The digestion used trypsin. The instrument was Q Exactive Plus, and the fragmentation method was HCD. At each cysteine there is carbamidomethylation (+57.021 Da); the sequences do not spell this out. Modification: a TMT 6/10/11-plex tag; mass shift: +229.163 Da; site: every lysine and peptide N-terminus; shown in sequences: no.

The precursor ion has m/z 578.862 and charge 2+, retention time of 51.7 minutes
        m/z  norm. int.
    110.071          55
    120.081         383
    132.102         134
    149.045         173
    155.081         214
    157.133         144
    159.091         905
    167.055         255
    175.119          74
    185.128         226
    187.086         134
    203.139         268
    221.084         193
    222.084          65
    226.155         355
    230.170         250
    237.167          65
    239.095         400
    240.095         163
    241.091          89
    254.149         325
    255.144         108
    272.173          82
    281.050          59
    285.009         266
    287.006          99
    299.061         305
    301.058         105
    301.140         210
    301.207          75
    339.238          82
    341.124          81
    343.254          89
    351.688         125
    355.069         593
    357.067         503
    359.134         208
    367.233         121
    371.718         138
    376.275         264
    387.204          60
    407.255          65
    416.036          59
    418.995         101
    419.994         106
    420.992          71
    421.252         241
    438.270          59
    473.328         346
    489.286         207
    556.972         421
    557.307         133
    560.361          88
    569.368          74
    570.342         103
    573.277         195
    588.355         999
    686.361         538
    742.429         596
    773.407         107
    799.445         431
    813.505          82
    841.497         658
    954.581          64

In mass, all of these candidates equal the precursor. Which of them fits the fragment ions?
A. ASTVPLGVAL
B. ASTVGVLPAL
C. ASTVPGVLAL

C fits best. b and y ion matches: 7 for A, 7 for B and 9 for C.

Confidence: secure, 99%
Peak assignments: y1 132.102; y2 203.139; y6 569.368; b1 301.207; b3 489.286; b4 588.355; b6 742.429; b7 841.497; b8 954.581; y2-H2O 185.128; a4 560.361; a7 813.505; p-NH3++ 570.342; int(VPG) 254.149; int(PGVL) 367.233; int(PGVLA) 438.270; cleaved tag 230.170